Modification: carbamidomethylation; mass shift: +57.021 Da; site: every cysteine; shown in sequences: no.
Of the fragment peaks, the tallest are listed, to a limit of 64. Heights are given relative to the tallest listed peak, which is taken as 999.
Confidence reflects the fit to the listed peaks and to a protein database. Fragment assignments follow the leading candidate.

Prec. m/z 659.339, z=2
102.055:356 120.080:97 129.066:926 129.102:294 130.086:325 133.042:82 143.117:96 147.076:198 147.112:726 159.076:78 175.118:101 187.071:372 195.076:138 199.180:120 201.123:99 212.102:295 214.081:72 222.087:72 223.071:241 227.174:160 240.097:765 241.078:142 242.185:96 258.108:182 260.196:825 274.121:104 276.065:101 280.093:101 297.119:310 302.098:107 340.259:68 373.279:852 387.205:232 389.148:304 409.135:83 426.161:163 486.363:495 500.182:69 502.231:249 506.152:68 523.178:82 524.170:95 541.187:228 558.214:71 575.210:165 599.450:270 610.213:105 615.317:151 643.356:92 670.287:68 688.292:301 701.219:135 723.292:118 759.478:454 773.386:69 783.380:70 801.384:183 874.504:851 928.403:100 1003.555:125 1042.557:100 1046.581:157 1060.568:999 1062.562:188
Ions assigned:
147.112 y1
260.196 y2
373.279 y3
486.363 y4
599.450 y5
759.478 y6
874.504 y7
1003.555 y8
1060.568 y9
258.108 b2
129.102 y1-H2O
130.086 y1-NH3
242.185 y2-H2O
1042.557 y9-H2O
240.097 b2-H2O
297.119 b3-H2O
426.161 b4-H2O
541.187 b5-H2O
701.219 b6-H2O
102.055 a1
159.076 GE-CO internal
187.071 GE internal
199.180 LL-CO internal
227.174 LL internal
274.121 CL internal
276.065 DC internal
302.098 GED internal
340.259 LLL internal
387.205 CLL internal
389.148 DCL internal
502.231 DCLL internal
133.042 immonium C(cam)
ID: EQGEDCLLLLK
Posterior probability: 99%
Alternative assignments: nothing close
PTMs: only the fixed ones
Monoisotopic mass: 1316.6646 Da
Intensity explained: 69%
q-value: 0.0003

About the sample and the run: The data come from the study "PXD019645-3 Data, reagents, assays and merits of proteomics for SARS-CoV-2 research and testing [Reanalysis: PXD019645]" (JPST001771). The sample: material: cells. Digestion: trypsin. MS/MS acquired on Orbitrap Fusion Lumos.